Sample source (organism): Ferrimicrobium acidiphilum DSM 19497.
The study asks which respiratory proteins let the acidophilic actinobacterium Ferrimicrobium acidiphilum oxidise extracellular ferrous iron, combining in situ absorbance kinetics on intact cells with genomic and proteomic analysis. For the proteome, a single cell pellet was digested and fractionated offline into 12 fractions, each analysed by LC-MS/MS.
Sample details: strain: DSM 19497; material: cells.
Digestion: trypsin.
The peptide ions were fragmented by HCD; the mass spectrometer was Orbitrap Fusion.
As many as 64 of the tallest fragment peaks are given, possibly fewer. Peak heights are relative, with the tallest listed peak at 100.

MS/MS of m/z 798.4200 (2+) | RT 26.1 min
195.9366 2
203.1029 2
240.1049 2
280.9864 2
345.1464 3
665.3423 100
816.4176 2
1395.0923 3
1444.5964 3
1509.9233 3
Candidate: unknown